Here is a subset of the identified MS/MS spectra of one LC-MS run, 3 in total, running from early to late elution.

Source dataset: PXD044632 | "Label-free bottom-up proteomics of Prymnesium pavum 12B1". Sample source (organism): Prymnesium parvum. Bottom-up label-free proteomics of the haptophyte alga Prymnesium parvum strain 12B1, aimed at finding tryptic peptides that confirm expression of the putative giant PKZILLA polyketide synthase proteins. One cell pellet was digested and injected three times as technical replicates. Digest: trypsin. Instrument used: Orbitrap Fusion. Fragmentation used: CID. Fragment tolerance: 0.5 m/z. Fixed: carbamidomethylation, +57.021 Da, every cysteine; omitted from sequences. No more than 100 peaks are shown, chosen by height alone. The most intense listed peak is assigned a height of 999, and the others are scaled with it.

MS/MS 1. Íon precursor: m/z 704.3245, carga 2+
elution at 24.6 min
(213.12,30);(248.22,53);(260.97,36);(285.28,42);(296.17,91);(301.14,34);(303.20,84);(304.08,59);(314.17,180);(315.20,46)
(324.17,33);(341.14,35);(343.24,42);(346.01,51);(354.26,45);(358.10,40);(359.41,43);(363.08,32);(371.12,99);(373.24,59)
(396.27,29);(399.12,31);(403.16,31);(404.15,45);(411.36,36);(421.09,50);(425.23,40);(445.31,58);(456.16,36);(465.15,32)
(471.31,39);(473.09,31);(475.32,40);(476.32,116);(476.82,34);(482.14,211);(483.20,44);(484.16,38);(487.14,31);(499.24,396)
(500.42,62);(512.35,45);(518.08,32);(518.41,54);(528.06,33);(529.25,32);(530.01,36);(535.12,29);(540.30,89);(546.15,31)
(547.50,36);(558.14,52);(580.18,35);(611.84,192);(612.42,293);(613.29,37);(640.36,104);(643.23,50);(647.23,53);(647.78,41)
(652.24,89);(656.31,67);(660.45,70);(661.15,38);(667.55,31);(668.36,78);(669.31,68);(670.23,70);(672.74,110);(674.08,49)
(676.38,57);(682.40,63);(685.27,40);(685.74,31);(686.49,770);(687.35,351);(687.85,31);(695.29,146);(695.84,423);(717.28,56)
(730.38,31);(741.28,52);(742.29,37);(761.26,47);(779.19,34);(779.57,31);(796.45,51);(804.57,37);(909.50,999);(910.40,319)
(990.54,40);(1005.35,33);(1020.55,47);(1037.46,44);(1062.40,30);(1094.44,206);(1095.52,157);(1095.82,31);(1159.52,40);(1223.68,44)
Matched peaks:
y6 612.42
y7 +E 741.28
y9 +PA 909.50
y10 +Q 1037.46
y11 +G 1094.44
y12++ +Q 611.84
b3 +NAQ 314.17
b4 +G 371.12
b5 +Q 499.24
b8 +PAE 796.45
b3-H2O 296.17
b4-NH3 354.26
b5-NH3 482.14
a4 343.24
a5 471.31
precursor-H2O++ 695.29
b5-NH3 13C 483.20
b5 13C 500.42
y6 13C 613.29
y9 13C 910.40
y11 13C 1095.52
Match: NAQGQPAEGSSFSK - confident

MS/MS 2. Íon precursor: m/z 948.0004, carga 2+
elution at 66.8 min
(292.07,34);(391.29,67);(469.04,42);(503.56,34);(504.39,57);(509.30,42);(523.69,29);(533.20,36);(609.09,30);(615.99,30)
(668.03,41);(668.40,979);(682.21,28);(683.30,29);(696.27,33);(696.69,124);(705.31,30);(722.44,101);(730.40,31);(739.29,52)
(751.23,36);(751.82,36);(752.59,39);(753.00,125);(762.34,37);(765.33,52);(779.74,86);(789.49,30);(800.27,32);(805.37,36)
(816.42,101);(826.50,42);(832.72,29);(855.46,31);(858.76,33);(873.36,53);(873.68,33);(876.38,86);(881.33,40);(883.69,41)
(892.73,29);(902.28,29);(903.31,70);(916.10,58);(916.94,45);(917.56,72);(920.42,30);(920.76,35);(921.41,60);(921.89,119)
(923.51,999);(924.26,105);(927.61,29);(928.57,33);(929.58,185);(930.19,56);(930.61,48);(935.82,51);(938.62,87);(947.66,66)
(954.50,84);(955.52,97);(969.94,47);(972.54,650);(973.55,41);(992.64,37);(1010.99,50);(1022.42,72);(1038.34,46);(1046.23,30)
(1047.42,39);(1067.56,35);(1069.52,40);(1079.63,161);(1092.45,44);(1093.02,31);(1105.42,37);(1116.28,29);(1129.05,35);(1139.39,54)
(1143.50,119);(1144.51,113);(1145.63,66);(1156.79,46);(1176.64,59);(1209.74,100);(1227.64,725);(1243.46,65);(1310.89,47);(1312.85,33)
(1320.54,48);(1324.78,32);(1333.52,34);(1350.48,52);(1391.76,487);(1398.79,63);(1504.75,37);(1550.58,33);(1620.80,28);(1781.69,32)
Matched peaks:
y6 668.40
y7 +A 739.29
y8 +S 826.50
y9 +P 923.51
y11 +GV 1079.63
y14 +PSQ 1391.76
y14++ 696.69
y15 +L 1504.75
y15++ 753.00
b3 +VYQ 391.29
b4 +L 504.39
b7 +PSQ 816.42
b9 +GV 972.54
b10 +P 1069.52
b12 +SA 1227.64
b13 +P 1324.78
b16 +PAQ 1620.80
y7-NH3 722.44
b8-H2O 855.46
b9-H2O 954.50
b9-NH3 955.52
b12-H2O 1209.74
b9 13C 973.55
Match: VYQLPSQGVPSAPPAQQK - confident

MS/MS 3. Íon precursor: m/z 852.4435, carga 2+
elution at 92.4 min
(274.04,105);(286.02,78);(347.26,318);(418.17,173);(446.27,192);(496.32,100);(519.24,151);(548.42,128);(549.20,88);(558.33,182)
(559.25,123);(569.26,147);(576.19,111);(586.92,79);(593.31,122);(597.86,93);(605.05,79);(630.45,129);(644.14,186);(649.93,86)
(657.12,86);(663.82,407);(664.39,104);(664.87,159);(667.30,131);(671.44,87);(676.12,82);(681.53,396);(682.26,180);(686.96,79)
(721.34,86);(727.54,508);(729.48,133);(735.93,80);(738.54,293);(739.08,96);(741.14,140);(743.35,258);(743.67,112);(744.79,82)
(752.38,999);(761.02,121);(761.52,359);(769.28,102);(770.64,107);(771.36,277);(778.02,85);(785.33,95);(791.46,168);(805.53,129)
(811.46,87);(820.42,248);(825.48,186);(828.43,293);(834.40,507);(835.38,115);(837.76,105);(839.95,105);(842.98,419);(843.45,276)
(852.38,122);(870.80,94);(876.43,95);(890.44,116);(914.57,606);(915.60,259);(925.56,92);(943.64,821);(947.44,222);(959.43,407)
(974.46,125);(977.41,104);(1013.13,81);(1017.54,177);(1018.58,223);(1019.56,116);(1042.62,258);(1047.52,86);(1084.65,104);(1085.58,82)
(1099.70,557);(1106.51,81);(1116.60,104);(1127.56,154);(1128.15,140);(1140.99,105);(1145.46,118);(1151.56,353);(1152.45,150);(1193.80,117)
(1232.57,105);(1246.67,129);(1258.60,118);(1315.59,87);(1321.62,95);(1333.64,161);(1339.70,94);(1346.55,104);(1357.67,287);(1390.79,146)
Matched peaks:
y3 +LSK 347.26
y4 +V 446.27
y6 +LA 630.45
y7 +P 727.54
y8 +T 828.43
y9 +D 943.64
y10 +V 1042.62
y11 +G 1099.70
y12 +M[Oxidation] 1246.67
y13 +S 1333.64
y14 +G 1390.79
y15++ +L 752.38
b8 761.52
b9 +D 876.43
b10 +T 977.41
b13 +PLA 1258.60
b14 +V 1357.67
y9-H2O 925.56
y14-H2O++ 686.96
b8-H2O 743.35
b10-H2O 959.43
b14-H2O 1339.70
a3 286.02
precursor-H2O++ 842.98
Match: EALGSM[Oxidation]GVDTPLAVLSK - confident